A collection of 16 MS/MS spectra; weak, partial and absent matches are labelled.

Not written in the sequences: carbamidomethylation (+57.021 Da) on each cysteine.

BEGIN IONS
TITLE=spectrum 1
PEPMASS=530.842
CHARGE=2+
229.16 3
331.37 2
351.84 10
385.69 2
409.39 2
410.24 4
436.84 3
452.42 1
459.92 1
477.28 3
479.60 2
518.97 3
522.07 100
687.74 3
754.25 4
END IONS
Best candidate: no confident match
Precursor neutral mass: 1059.669 Da

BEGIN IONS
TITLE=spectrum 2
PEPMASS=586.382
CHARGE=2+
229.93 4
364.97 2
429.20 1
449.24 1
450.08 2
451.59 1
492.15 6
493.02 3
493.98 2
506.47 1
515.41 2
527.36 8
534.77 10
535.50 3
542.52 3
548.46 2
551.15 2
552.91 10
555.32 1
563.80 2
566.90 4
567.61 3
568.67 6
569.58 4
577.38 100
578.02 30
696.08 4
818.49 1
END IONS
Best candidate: no confident match
Precursor neutral mass: 1170.749 Da

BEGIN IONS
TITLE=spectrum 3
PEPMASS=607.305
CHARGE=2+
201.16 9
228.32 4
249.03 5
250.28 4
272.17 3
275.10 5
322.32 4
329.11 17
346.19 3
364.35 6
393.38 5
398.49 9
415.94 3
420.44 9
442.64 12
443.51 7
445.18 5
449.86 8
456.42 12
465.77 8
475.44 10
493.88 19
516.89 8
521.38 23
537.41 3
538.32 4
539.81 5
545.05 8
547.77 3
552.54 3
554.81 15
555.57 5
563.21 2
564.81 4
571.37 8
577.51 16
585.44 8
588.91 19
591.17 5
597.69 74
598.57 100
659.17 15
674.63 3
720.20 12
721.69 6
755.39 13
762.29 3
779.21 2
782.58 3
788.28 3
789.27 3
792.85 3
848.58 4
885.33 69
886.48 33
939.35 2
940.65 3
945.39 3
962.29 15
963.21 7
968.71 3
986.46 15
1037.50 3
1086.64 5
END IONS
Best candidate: GAVTPEPSAEQK
Reliability: leaning, 80%
Precursor neutral mass: 1212.595 Da
Labelled peaks: y2 = 275.10, b4 = 329.11, y4 = 475.44, y9²⁺ = 493.88, y5-NH3 = 545.05, parent-H2O²⁺ = 598.57, y6 = 659.17, y7 = 788.28, y8 = 885.33, y8 isotope = 886.48, b10 = 939.35, y9 = 986.46

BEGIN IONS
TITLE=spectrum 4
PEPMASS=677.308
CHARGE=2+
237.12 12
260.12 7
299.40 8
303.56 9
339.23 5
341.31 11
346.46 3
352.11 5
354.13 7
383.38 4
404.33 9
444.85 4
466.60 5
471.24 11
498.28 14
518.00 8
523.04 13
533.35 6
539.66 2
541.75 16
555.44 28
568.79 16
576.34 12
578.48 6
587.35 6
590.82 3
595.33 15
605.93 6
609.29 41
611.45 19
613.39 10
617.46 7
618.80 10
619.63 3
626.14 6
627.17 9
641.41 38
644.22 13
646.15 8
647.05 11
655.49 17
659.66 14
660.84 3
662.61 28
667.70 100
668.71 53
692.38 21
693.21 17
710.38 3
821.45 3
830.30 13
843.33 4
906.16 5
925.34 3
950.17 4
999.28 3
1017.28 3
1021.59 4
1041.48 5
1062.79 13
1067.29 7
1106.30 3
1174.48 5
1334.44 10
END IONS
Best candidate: YRQEDEEAASR
Reliability: leaning, 80%
Precursor neutral mass: 1352.601 Da
Labelled peaks: y4 = 404.33, y9²⁺ = 518.00, y5 = 533.35, y6-H2O = 644.22, b5 = 692.38, b6 = 821.45, y9-NH3 = 1017.28, b8 = 1021.59

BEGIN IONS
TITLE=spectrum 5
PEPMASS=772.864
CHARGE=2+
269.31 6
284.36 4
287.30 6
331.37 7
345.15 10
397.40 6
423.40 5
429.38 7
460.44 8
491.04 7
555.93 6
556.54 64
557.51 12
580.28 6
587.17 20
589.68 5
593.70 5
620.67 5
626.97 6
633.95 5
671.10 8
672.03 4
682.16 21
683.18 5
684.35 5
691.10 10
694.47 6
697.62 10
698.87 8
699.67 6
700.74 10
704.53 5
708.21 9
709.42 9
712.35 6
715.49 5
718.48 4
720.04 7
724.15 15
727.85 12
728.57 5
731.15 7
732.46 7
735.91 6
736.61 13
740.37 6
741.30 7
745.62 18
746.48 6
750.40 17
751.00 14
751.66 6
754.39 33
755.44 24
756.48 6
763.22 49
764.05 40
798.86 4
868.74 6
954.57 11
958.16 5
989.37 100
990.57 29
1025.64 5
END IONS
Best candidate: ARDEDESADPGALAK
Reliability: doubtful, 35%
Precursor neutral mass: 1543.713 Da
Labelled peaks: y3 = 331.37, y6 = 556.54, y6 isotope = 557.51, b5 = 587.17, y7 = 671.10, y7 isotope = 672.03, b9 = 989.37, b9 isotope = 990.57

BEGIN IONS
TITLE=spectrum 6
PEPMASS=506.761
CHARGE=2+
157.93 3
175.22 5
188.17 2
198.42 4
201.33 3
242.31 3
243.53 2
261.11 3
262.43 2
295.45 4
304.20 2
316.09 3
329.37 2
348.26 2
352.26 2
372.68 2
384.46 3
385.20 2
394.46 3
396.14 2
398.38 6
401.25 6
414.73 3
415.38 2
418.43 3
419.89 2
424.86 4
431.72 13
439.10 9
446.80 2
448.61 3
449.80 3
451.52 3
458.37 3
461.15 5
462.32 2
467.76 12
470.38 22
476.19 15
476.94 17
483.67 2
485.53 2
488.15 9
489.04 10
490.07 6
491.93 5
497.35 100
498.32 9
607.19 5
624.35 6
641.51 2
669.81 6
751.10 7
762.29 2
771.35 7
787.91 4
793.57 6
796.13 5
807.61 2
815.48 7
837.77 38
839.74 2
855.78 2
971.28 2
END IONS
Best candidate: not identified
Precursor neutral mass: 1011.507 Da

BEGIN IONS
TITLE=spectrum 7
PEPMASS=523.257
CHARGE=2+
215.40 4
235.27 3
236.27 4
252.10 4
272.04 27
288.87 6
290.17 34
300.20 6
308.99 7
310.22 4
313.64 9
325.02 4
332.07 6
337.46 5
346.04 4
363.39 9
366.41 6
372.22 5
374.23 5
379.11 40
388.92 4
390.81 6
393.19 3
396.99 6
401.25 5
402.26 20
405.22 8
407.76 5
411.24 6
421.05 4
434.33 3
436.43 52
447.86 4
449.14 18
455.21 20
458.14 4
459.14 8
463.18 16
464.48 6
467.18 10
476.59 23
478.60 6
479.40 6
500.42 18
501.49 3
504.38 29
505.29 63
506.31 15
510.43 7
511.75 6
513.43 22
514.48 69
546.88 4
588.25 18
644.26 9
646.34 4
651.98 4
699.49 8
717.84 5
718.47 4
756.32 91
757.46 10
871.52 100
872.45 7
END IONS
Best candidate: (ac)-MDLGSIPDR
Reliability: doubtful, 35%
Precursor neutral mass: 1044.499 Da
Labelled peaks: y2-H2O or b2-NH3 = 272.04, y2 = 290.17, a3 = 374.23, y7²⁺ = 379.11, b3 = 402.26, b4 = 459.14, y4 = 500.42, y4 isotope = 501.49, parent-H2O²⁺ = 514.48, y6 = 644.26, b7 = 756.32, b8 = 871.52

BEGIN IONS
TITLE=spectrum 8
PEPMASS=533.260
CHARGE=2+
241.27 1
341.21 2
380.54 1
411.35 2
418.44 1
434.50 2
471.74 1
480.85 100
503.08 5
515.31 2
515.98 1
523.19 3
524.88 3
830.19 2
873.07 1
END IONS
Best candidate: unknown
Precursor neutral mass: 1064.505 Da

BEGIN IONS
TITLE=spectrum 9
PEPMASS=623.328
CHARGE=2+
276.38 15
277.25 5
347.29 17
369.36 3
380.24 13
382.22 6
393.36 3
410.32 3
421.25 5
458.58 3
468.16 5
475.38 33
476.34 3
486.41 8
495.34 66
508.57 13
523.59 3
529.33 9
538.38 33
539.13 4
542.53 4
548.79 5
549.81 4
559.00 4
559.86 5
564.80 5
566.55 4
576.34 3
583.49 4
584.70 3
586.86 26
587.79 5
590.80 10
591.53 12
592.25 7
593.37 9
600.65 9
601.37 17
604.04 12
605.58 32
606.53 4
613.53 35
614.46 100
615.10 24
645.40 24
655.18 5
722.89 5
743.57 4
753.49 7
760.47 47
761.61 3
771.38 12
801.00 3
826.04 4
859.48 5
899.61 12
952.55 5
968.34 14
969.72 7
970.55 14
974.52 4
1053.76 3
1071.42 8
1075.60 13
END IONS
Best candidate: AVTDVDGLQATR
Reliability: confident, 99%
Molecular formula: C51H88N16O20 | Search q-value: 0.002 | Taxon: Serendipita vermifera | Precursor neutral mass: 1244.641 Da | Order not fixed by the main ion series: A1-V2, G7-L8, T11-R12
Labelled peaks: y2 = 276.38, y3 = 347.29, b4-H2O = 369.36, y4 = 475.38, y4 isotope = 476.34, b5 = 486.41, y10-H2O²⁺ = 529.33, y10²⁺ = 538.38, b6-H2O = 583.49, b6 = 601.37, parent-H2O²⁺ = 614.46, y6 = 645.40, b8-H2O = 753.49, y7 = 760.47, y7 isotope = 761.61, b8 = 771.38, y8 = 859.48, b9 = 899.61, b10-H2O = 952.55, b10 = 970.55, y9 = 974.52, y10 = 1075.60

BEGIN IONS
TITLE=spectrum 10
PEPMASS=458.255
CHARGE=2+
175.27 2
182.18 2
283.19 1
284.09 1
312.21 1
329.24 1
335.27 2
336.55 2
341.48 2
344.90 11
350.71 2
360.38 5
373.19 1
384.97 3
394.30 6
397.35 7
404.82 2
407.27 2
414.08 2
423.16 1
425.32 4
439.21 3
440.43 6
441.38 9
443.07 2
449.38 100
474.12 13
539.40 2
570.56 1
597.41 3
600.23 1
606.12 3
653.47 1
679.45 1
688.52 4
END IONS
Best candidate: QVTLNGQR
Reliability: fairly confident, 85%
Molecular formula: C37H66N14O13 | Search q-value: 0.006 | Taxon: Serendipita vermifera | Precursor neutral mass: 914.495 Da | Order not fixed by the main ion series: T3-L4, G6-Q7
Labelled peaks: y1 = 175.27, y6²⁺ = 344.90, y3 = 360.38, y7²⁺ = 394.30, b4-NH3 = 425.32, parent-H2O²⁺ = 449.38, y4 = 474.12, b5-NH3 = 539.40, y6 = 688.52

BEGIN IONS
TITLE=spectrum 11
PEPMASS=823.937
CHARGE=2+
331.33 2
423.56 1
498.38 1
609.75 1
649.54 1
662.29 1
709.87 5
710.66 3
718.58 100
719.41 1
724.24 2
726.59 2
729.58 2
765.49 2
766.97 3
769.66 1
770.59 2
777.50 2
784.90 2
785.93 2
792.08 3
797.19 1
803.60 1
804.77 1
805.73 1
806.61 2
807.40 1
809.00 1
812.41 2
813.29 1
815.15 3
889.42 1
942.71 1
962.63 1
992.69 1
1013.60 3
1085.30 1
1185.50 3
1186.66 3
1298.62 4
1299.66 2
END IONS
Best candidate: NPHLGDATNQTPLLR
Reliability: fairly confident, 95%
Molecular formula: C70H115N23O23 | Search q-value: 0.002 | Precursor neutral mass: 1645.859 Da | Order not fixed by the main ion series: G5-D6, A7-R15
Labelled peaks: y13²⁺ = 718.58, y14²⁺ = 766.97, parent-H2O²⁺ = 815.15, y9 = 1013.60, y11 = 1185.50, y12 = 1298.62, y12 isotope = 1299.66

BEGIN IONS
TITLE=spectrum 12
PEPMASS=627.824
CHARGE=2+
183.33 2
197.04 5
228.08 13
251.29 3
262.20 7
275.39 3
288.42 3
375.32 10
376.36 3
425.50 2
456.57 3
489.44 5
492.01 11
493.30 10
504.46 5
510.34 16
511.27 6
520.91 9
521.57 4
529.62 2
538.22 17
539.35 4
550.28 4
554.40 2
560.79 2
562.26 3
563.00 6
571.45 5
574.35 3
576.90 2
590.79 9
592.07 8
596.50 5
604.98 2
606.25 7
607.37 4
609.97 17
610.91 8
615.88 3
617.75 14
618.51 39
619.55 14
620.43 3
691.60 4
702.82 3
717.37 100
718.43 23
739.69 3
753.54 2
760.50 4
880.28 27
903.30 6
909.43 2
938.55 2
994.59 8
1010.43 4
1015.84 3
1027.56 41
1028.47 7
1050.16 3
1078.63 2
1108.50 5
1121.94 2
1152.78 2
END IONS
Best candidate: LNFYPSGSEIK
Reliability: fairly confident, 90%
Molecular formula: C58H87N13O18 | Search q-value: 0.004 | Taxon: Serendipita vermifera | Precursor neutral mass: 1253.633 Da | Order not fixed by the main ion series: P5-I10
Labelled peaks: b2 = 228.08, b3 = 375.32, b3 isotope = 376.36, a4 = 510.34, b4 = 538.22, b4 isotope = 539.35, y10²⁺ = 571.45, parent-H2O²⁺ = 618.51, y7 = 717.37, y7 isotope = 718.43, y8 = 880.28, y9-NH3 = 1010.43, y9 = 1027.56, y9 isotope = 1028.47, b10 = 1108.50

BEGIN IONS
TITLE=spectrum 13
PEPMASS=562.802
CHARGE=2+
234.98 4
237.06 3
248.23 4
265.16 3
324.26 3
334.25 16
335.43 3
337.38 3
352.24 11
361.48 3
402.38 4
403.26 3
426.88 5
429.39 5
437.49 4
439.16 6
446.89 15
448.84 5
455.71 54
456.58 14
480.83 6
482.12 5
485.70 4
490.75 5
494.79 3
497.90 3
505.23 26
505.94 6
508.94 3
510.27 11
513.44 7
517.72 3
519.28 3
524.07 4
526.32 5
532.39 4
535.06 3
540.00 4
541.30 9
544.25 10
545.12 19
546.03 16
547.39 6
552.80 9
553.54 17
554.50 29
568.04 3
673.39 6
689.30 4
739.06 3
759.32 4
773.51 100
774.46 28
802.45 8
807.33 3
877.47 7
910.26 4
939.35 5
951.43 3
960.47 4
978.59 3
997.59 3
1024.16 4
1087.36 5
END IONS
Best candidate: DVHPESVLTK
Reliability: confident, 98%
Molecular formula: C49H81N13O17 | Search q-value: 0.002 | Taxon: Serendipita vermifera | Precursor neutral mass: 1123.589 Da | Order not fixed by the main ion series: P4-E5, S6-V7
Labelled peaks: y2 = 248.23, a3 = 324.26, b3-H2O = 334.25, b3 = 352.24, y3 = 361.48, y8-H2O²⁺ = 446.89, y8²⁺ = 455.71, y9²⁺ = 505.23, y5 = 547.39, parent-H2O²⁺ = 553.54, y7 = 773.51, y7 isotope = 774.46, b8 = 877.47, b9-H2O = 960.47, b9 = 978.59

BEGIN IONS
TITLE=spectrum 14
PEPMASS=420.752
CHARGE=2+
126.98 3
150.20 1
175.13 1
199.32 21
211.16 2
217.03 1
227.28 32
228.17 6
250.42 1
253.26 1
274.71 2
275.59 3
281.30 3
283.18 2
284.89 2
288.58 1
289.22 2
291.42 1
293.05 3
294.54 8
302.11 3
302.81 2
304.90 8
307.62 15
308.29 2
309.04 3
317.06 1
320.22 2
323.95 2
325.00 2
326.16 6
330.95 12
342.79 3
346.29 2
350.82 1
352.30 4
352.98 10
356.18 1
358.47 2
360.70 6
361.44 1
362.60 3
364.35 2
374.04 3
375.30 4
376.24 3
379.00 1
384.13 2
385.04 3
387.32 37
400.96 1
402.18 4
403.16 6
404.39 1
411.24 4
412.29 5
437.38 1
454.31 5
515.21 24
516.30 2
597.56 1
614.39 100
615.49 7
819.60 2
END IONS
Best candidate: LIVQPDR
Reliability: fairly confident, 85%
Molecular formula: C37H65N11O11 | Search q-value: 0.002 | Taxon: Serendipita vermifera | Precursor neutral mass: 839.489 Da | Order not fixed by the main ion series: P5-R7
Labelled peaks: a2 = 199.32, b2 = 227.28, y5²⁺ = 307.62, b3-H2O = 308.29, b3 = 326.16, y3 = 387.32, b4 = 454.31, y4 = 515.21, y4 isotope = 516.30, y5 = 614.39, y5 isotope = 615.49

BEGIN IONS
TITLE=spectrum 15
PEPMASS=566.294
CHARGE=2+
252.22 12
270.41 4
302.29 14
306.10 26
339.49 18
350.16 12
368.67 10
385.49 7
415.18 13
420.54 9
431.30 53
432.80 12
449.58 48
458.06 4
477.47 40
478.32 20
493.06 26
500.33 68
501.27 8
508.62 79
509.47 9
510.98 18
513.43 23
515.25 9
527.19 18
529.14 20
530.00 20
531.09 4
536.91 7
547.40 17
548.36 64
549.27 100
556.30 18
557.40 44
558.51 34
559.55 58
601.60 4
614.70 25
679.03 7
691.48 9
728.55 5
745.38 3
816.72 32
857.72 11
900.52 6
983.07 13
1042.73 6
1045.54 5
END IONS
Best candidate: no confident match
Precursor neutral mass: 1130.573 Da

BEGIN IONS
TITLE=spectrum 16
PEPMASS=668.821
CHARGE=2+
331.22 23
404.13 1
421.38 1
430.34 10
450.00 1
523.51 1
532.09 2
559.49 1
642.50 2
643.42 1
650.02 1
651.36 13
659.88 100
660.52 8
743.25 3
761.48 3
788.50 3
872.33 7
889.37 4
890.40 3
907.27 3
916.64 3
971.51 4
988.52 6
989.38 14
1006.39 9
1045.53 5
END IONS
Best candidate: unidentified
Precursor neutral mass: 1335.627 Da

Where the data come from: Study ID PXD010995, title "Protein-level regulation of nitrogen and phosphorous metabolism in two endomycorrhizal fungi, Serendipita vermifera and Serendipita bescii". Derived from Serendipita vermifera MAFF 305830. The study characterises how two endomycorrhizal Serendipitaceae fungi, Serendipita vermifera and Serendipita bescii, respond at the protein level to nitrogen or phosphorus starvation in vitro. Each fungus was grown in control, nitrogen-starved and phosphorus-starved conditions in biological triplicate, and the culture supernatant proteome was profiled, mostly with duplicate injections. The protein sample was treated with trypsin for digestion. The fragment scans are low resolution (about ±0.5 m/z).